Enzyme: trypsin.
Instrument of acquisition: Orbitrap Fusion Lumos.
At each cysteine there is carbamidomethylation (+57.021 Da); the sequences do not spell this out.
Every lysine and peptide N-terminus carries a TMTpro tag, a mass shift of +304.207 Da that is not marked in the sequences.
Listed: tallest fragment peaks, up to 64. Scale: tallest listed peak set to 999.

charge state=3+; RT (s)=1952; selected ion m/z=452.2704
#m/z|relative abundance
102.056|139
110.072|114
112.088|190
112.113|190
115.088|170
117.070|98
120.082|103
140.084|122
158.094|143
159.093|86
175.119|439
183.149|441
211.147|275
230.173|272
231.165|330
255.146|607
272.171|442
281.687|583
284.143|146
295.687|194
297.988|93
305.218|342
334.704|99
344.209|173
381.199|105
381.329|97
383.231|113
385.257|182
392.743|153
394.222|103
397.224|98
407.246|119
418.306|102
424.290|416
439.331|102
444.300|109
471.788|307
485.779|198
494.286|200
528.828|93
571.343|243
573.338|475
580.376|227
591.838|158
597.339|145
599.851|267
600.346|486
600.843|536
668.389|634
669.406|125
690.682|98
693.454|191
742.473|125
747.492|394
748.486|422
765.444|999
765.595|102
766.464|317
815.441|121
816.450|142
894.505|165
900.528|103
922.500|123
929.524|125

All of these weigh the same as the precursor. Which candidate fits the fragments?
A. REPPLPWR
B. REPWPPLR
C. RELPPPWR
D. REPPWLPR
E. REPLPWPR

D, namely REPPWLPR. b and y ion matches: 8 for A, 9 for B, 5 for C, 11 for D and 8 for E.

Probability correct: 99%
Marked peaks: 102.056 [imm(E)] | 112.088 [imm(R-NH3)] | 158.094 [y1-NH3] | 159.093 [imm(W)] | 175.119 [y1] | 231.165 [b1 2+] | 255.146 [y2-NH3] | 272.171 [y2] | 295.687 [b2 2+] | 305.218 [cleaved tag] | 344.209 [b3 2+] | 383.231 [y6 2+] | 385.257 [y3] | 397.224 [internal-PWL] | 485.779 [b5 2+] | 571.343 [y4] | 573.338 [b2-NH3] | 668.389 [y5] | 669.406 [b3-H2O] | 765.444 [y6] | 766.464 [b4-H2O]